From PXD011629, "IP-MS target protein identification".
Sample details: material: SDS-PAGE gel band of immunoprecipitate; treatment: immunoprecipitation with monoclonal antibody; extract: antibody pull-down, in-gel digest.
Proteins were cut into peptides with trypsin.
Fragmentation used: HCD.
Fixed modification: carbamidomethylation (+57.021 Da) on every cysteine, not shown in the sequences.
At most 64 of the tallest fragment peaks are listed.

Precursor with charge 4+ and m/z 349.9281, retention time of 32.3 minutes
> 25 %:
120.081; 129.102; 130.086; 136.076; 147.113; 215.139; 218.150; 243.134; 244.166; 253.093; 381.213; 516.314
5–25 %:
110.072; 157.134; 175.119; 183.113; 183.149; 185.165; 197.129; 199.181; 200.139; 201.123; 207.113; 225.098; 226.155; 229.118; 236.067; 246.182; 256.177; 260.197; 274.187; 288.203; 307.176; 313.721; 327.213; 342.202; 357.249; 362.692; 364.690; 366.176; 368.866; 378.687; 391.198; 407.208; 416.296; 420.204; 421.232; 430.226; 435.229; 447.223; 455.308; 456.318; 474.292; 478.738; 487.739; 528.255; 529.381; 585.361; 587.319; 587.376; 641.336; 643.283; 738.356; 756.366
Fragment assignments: 147.113 -> y1, 218.150 -> y2, 381.213 -> y3, 229.118 -> b2, 366.176 -> b3, 641.336 -> b5, 756.366 -> b6, 378.687 -> b6++, 435.229 -> b7++, 129.102 -> y1-H2O, 130.086 -> y1-NH3, 200.139 -> y2-H2O, 738.356 -> b6-H2O, 201.123 -> a2, 391.198 -> int(KFD), 528.255 -> int(DHKF), 110.072 -> immonium H, 120.081 -> immonium F, 136.076 -> immonium Y
Likeliest peptide: LDHKFDLM[+15.9949]YAK
Match probability: 0.80
Next best: IDHKFDLM[+15.9949]YAK (prob. 0.20)
Observed mass: 1395.683 Da